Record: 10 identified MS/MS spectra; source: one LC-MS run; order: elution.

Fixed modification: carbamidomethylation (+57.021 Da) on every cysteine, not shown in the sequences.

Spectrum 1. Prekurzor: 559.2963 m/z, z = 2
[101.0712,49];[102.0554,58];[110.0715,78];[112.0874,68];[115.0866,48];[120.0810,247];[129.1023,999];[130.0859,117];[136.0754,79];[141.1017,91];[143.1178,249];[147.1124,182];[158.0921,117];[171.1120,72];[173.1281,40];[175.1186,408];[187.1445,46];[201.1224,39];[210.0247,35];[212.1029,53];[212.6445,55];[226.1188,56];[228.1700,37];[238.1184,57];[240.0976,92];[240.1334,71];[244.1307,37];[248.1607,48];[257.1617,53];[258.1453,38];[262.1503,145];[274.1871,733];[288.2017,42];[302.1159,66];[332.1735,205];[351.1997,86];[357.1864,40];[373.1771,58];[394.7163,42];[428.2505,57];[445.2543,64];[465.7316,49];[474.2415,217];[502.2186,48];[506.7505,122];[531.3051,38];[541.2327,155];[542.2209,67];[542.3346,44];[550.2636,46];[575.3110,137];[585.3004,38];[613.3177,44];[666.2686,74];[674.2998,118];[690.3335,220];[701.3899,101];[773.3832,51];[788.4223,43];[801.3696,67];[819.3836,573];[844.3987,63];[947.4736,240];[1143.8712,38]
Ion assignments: 102.0554: immonium E; 112.0874: immonium R-NH3; 143.1178: a2; 158.0921: y1-NH3; 171.1120: b2; 175.1186: y1; 228.1700: int VK; 240.1334: int KE-H2O; 257.1617: y2-NH3; 258.1453: int KE; 274.1871: y2; 428.2505: b4; 465.7316: y8-NH3^2+; 474.2415: y8^2+; 575.3110: y5; 690.3335: y6; 801.3696: y7-H2O; 819.3836: y7; 844.3987: b8; 947.4736: y8
Plausible peptides:
1) AVKEDSVDVR | confident

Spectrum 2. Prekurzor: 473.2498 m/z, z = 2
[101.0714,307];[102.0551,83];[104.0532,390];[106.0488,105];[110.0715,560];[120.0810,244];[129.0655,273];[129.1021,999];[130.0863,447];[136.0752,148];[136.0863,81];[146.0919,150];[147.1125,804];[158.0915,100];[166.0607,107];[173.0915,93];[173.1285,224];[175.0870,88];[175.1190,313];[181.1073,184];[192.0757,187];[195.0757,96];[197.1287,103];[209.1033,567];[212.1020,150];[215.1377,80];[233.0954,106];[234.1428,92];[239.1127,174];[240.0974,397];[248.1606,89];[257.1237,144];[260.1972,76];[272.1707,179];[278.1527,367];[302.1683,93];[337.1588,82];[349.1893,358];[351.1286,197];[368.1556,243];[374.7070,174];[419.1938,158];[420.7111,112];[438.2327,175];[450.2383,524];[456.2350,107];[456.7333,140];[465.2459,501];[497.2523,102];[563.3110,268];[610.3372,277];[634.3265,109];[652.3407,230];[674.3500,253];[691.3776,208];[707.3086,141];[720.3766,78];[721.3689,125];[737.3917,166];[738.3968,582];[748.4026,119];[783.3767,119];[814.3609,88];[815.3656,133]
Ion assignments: 101.0714: immonium Q; 110.0715: immonium H; 120.0810: immonium F; 158.0915: y1-NH3; 175.1190: y1; 181.1073: a2; 209.1033: b2; 337.1588: b3; 349.1893: y3; 450.2383: b4; 720.3766: y6-NH3; 737.3917: y6
Plausible peptides:
1) AHQLFSSR | probable

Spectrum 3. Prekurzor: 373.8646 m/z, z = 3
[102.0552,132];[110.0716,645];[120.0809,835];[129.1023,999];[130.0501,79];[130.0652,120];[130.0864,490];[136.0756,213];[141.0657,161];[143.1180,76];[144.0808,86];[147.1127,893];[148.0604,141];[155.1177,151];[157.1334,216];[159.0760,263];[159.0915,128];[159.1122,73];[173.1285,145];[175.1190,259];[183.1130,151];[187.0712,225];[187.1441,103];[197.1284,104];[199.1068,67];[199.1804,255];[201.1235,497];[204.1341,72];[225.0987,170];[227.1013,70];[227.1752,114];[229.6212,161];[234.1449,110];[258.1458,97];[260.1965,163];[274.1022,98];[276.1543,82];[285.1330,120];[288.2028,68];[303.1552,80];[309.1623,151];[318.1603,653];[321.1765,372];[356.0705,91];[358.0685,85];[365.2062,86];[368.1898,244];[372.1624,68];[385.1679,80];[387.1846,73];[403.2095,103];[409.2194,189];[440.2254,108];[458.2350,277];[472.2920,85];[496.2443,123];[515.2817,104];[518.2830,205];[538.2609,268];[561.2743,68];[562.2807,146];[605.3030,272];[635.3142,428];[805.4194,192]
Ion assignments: 102.0552: immonium E; 120.0809: immonium F; 175.1190: y1; 229.6212: y4^2+; 303.1552: y5^2+; 368.1898: precursor-NH3^3+; 403.2095: y7^2+; 440.2254: y4-H2O; 458.2350: y4; 515.2817: b6; 605.3030: y5; 805.4194: y7
Plausible peptides:
1) AAATLSFGPER | probable

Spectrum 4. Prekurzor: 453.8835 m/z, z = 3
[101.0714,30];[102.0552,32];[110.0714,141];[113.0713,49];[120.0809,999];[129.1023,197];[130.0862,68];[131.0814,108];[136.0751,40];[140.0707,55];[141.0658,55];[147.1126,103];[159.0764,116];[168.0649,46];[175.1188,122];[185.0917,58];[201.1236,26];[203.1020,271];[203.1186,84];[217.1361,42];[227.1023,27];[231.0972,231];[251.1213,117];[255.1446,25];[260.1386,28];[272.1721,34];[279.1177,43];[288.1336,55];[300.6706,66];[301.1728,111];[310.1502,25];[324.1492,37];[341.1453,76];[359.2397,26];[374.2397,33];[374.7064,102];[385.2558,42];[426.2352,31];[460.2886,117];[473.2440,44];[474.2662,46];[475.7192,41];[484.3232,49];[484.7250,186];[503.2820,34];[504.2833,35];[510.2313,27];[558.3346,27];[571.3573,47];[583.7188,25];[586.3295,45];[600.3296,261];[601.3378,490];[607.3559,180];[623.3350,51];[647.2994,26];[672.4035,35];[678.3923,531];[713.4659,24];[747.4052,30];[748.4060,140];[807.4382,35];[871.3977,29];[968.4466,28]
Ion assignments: 101.0714: immonium Q; 102.0552: immonium E; 110.0714: immonium H; 120.0809: immonium F; 129.1023: y1-H2O; 130.0862: y1-NH3; 147.1126: y1; 251.1213: a2; 279.1177: b2; 475.7192: y9-H2O^2+; 484.7250: y9^2+; 871.3977: y8; 968.4466: y9
Plausible peptides:
1) FMLPGDHTQGEK | probable
Apparently also in the isolation window: TEAFTIAR/2 at m/z 454.75, with 175.1188: y1; 231.0972: b2; 359.2397: y3; 460.2886: y4; 607.3559: y5; 678.3923: y6; 807.4382: y7

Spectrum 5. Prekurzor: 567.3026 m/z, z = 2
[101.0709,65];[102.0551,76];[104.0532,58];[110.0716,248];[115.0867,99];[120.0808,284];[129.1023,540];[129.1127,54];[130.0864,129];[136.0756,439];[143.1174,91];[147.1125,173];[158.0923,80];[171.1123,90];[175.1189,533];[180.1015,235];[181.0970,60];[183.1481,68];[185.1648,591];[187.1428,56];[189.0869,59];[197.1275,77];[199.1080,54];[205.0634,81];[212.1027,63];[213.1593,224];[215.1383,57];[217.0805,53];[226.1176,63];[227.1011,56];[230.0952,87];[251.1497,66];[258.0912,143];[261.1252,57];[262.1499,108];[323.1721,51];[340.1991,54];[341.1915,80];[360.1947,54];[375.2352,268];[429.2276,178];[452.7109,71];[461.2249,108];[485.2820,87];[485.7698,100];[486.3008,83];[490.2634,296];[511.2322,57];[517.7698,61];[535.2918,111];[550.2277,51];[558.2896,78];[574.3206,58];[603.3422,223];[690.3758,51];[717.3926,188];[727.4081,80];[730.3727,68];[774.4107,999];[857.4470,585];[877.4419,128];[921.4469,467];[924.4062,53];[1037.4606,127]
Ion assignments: 104.0532: immonium M; 129.1127: immonium R; 158.0923: y1-NH3; 175.1189: y1; 185.1648: a2; 205.0634: int M[+15.9949]G; 213.1593: b2; 261.1252: int LM[+15.9949]; 262.1499: y2; 360.1947: b3; 375.2352: y3; 429.2276: y8-CH4SO^2+; 452.7109: y8-NH3^2+; 461.2249: y8^2+; 485.7698: y9-CH4SO^2+; 490.2634: y4; 517.7698: y9^2+; 558.2896: precursor-H2O^2+; 603.3422: y5; 717.3926: y6; 774.4107: y7; 857.4470: y8-CH4SO; 921.4469: y8
Plausible peptides:
1) VLM[+15.9949]GNIDLSR | confident

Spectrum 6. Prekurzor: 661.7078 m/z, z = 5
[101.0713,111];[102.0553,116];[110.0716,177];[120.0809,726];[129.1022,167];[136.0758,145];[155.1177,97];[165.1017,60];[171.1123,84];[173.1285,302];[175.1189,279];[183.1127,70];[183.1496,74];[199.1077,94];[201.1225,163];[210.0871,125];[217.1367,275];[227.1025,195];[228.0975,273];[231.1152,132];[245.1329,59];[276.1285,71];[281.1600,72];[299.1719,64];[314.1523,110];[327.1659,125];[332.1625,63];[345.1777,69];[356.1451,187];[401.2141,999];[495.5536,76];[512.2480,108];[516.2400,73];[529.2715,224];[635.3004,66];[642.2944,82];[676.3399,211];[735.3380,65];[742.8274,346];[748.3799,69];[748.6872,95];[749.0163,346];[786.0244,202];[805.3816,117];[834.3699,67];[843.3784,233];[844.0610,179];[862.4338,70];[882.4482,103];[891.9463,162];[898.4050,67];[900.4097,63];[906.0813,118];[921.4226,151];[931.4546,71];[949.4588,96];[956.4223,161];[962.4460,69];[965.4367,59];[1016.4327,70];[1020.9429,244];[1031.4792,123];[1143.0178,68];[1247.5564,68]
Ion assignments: 101.0713: immonium Q; 102.0553: immonium E; 110.0716: immonium H; 120.0809: immonium F; 136.0758: immonium Y; 175.1189: y1; 228.0975: b3-H2O; 314.1523: int TVM-H2O; 327.1659: b4-H2O; 332.1625: int TVM; 345.1777: b4; 356.1451: int EPE; 401.2141: y3; 512.2480: y4-NH3; 516.2400: y8^2+; 529.2715: y4; 676.3399: y5; 805.3816: y6; 898.4050: y14^2+; 906.0813: y22^3+; 1031.4792: y8; 1247.5564: y10
Plausible peptides:
1) GSTVMIPSYALHHDPQHWSEPEEFQPER | probable

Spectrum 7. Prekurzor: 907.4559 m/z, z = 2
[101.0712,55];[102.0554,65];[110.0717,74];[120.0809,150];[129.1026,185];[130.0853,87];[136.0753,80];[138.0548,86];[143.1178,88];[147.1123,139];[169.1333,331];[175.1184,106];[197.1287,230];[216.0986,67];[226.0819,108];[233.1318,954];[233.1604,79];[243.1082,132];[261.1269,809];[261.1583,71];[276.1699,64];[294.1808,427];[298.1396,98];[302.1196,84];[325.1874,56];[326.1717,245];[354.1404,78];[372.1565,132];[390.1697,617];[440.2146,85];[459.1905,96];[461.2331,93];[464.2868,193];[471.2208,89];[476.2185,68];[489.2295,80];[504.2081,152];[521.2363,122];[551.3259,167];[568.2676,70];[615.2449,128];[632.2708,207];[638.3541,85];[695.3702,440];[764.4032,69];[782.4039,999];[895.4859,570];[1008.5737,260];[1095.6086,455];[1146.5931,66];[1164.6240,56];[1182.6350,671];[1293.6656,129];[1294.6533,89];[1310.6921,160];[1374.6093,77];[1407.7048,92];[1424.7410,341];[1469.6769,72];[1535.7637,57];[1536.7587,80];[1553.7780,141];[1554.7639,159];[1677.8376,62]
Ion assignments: 101.0712: immonium Q; 102.0554: immonium E; 120.0809: immonium F; 129.1026: y1-H2O; 130.0853: y1-NH3; 147.1123: y1; 197.1287: b2-CH4SO; 216.0986: int QS; 233.1318: a2; 243.1082: int NQ; 261.1269: b2; 261.1583: int IF; 276.1699: y2-H2O; 294.1808: y2; 326.1717: b3-CH4SO; 372.1565: b3-H2O; 390.1697: b3; 440.2146: b4-CH4SO; 464.2868: y4; 476.2185: a4; 504.2081: b4; 551.3259: y5; 615.2449: b5-NH3; 632.2708: b5; 638.3541: y6; 695.3702: y7; 782.4039: y8; 895.4859: y9; 1008.5737: y10; 1095.6086: y11; 1164.6240: y12-H2O; 1182.6350: y12; 1293.6656: y13-NH3; 1310.6921: y13; 1407.7048: y14-NH3; 1424.7410: y14; 1535.7637: y15-H2O; 1536.7587: y15-NH3; 1553.7780: y15
Plausible peptides:
1) M[+15.9949]LENQSSLLSGSSGIFK | confident

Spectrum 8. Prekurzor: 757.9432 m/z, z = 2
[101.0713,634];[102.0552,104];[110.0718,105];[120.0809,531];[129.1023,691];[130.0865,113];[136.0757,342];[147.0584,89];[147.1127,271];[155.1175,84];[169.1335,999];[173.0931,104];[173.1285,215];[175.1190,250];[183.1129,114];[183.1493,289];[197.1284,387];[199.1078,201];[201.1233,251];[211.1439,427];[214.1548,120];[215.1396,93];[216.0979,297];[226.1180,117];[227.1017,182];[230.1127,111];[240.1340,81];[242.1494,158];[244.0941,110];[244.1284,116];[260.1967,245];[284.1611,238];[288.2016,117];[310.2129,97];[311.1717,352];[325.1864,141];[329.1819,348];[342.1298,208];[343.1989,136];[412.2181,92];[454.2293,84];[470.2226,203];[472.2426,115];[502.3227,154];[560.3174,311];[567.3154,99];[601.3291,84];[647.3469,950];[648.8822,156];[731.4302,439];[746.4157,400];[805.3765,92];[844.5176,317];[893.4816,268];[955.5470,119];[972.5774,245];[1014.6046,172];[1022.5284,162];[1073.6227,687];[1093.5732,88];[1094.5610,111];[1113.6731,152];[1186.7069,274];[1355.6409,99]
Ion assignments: 101.0713: immonium Q; 102.0552: immonium E; 129.1023: y1-H2O; 130.0865: y1-NH3; 147.1127: y1; 173.1285: a2; 183.1129: b2-H2O; 201.1233: b2; 260.1967: y2; 311.1717: b3-H2O; 325.1864: int QLT-H2O; 329.1819: b3; 343.1989: int QLT; 472.2426: int TQLE; 502.3227: y4; 648.8822: y11-H2O^2+; 731.4302: y6; 844.5176: y7; 955.5470: y8-NH3; 972.5774: y8; 1073.6227: y9; 1186.7069: y10
Plausible peptides:
1) ISQLTQLTQLELK | confident

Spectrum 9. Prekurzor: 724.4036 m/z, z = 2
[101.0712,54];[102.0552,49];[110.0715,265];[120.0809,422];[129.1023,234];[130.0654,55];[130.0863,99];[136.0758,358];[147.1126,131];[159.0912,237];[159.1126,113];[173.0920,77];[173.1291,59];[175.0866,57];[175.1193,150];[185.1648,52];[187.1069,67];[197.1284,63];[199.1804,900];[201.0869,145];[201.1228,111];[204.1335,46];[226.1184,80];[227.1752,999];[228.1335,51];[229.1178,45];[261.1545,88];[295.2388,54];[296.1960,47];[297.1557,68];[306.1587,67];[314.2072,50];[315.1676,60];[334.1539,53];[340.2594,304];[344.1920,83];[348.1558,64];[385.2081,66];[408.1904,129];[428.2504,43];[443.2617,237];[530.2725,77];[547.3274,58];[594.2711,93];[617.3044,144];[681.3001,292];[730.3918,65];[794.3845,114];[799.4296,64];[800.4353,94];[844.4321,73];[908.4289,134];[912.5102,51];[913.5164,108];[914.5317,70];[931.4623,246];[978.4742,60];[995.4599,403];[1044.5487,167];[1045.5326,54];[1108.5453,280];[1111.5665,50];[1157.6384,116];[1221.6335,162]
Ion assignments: 129.1023: y1-H2O; 130.0863: y1-NH3; 147.1126: y1; 159.0912: immonium W; 173.1291: int LS-CO; 187.1069: y2-NH3; 199.1804: a2; 201.1228: int LS; 204.1335: y2; 227.1752: b2; 228.1335: int NI; 261.1545: y3; 296.1960: int ILS-H2O; 297.1557: int LSN-H2O; 314.2072: int ILS; 315.1676: int LSN; 340.2594: b3; 344.1920: y4-CH4SO; 408.1904: y4; 428.2504: int ILSN; 530.2725: y5-CH4SO; 594.2711: y5; 617.3044: y6-CH4SO; 681.3001: y6; 730.3918: y7-CH4SO; 794.3845: y7; 844.4321: y8-CH4SO; 908.4289: y8; 931.4623: y9-CH4SO; 995.4599: y9; 1044.5487: y10-CH4SO; 1108.5453: y10; 1221.6335: y11
Plausible peptides:
1) LIILSNISWM[+15.9949]GGK | confident

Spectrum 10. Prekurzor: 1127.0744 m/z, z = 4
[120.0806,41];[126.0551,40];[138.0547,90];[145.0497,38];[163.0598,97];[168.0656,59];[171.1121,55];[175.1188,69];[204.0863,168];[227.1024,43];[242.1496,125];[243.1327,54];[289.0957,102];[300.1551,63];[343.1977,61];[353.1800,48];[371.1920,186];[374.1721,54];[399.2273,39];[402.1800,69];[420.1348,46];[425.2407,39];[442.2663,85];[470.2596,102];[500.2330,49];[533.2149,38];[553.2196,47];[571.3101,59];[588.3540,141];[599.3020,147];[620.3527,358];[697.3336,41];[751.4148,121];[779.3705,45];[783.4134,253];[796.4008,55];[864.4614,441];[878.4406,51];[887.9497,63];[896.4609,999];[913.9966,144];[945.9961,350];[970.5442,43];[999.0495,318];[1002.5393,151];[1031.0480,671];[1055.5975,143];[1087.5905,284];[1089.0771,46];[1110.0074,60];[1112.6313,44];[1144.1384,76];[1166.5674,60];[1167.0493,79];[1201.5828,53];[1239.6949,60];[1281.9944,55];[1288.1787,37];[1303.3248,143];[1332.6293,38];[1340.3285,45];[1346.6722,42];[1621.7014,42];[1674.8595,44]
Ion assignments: 120.0806: immonium F; 171.1121: int GL; 175.1188: y1; 227.1024: int EP; 242.1496: b3; 243.1327: int LE; 289.0957: int CQ; 300.1551: int GLE; 343.1977: a4; 353.1800: b4-H2O; 371.1920: b4; 374.1721: int EPF; 402.1800: int CQL; 420.1348: int MCQ; 442.2663: a5; 470.2596: b5; 571.3101: a6; 588.3540: y11-CH4SO^2+; 599.3020: b6; 620.3527: y11^2+; 697.3336: int PFESVH; 751.4148: y14-CH4SO^2+; 783.4134: y14^2+; 864.4614: y16-CH4SO^2+; 887.9497: y16-NH3^2+; 896.4609: y16^2+; 913.9966: y17-CH4SO^2+; 945.9961: y17^2+; 970.5442: y18-CH4SO^2+; 999.0495: y19-CH4SO^2+; 1002.5393: y18^2+; 1031.0480: y19^2+; 1055.5975: y20-CH4SO^2+; 1087.5905: y20^2+; 1110.0074: b19^2+; 1144.1384: y21^2+; 1239.6949: y11; 1288.1787: y23^2+
Plausible peptides:
1) AGLEVEPFESVHVYELMCQLLGIVPEPNDGNPGILRPM[+15.9949]LR | probable

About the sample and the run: Organism of origin: Mus musculus. Sample conditions: genotype: wild type; material: intestine; extract: integral membrane fraction (carbonate-extracted); time: adult. The proteins underwent trypsin digestion.